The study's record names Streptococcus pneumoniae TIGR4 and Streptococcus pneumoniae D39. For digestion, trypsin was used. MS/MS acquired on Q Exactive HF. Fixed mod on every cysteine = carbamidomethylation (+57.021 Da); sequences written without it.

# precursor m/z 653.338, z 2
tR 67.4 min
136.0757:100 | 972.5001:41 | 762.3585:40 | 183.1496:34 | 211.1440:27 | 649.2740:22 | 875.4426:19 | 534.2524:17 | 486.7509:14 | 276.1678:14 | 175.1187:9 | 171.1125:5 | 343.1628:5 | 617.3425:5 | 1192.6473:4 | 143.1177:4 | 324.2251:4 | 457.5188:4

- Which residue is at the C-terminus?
  R (arginine).

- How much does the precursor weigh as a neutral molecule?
  That works out to 1304.661 Da: (m/z − 1.00728) × 2.

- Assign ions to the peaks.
  y1 +R 175.12 | y2 +T 276.17 | y4 +EE 534.25 | y5 +D 649.27 | y6 +L 762.36 | y7 +L 875.44 | y8 +P 972.50 | y8²⁺ 486.75 | b2 +LG 171.11 | a2 143.12 | PL-CO internal 183.15 | PL internal 211.14 | PLL internal 324.23 | immonium Y 136.08

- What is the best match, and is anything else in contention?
  LGYPLLDEETR
Confidence in the match: 0.99
Lower-ranked matches: none